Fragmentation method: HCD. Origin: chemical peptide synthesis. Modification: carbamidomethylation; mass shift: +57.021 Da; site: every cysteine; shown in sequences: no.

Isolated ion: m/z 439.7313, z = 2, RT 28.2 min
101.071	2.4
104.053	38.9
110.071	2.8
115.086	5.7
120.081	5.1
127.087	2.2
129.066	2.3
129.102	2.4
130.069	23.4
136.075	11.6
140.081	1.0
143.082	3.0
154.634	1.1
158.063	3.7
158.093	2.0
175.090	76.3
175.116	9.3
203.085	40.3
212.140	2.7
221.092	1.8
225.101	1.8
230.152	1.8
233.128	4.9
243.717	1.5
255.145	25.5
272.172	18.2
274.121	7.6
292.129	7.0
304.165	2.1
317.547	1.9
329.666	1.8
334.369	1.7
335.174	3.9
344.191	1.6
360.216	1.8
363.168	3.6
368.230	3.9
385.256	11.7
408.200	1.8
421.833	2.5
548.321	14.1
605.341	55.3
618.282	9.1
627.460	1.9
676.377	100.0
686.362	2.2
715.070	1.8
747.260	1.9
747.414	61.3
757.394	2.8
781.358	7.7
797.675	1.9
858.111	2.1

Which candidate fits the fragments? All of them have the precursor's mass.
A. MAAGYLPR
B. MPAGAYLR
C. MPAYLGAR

The answer is A. b and y ions matched in the spectrum: 9 for A, 2 for B and 2 for C.

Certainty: 0.99
Fragment ions: AG-CO internal (101.071); imm(M) (104.053); AA-CO internal (115.086); AG internal (129.066); imm(Y) (136.075); AA internal (143.082); y1-NH3 (158.093); a2 (175.090); y1 (175.116); b2 (203.085); GY internal (221.092); y2-NH3 (255.145); y2 (272.172); b3 (274.121); AGY internal (292.129); AAGY internal (363.168); y3-NH3 (368.230); y3 (385.256); y4 (548.321); y5 (605.341); y6 (676.377); y7 (747.414)